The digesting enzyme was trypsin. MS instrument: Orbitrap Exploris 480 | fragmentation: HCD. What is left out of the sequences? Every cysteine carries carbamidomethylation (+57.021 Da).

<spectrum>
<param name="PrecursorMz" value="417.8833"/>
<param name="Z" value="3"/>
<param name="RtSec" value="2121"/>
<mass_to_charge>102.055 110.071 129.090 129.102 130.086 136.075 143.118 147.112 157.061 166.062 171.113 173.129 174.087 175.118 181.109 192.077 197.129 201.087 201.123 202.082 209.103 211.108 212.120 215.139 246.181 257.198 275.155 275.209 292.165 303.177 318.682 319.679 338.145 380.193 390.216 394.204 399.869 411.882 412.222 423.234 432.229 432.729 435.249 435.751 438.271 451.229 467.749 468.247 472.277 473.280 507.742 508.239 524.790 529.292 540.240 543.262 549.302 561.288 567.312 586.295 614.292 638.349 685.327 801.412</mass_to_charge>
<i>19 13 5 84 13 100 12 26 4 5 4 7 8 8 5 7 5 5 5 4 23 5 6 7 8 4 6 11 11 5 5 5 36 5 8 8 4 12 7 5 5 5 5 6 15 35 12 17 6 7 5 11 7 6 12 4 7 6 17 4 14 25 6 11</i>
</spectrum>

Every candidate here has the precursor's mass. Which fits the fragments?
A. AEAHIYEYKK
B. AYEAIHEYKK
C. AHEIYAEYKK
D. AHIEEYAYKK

Which one? C, AHEIYAEYKK. For the b and y ions, the match counts are 6 for A, 5 for B, 12 for C and 6 for D.

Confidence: secure
Ions assigned:
* 147.112 = y1
* 275.209 = y2
* 438.271 = y3
* 567.312 = y4
* 638.349 = y5
* 319.679 = y5(2+)
* 801.412 = y6
* 394.204 = y9(3+)
* 209.103 = b2
* 338.145 = b3
* 451.229 = b4
* 614.292 = b5
* 685.327 = b6
* 129.102 = y1-H2O
* 130.086 = y1-NH3
* 257.198 = y2-H2O
* 549.302 = y4-H2O
* 275.155 = y4-H2O(2+)
* 181.109 = a2
* 423.234 = a4
* 586.295 = a5
* 411.882 = precursor-H2O(3+)
* 201.087 = internal AE
* 292.165 = internal YK
* 380.193 = internal HEI
* 102.055 = imm. E
* 110.071 = imm. H
* 136.075 = imm. Y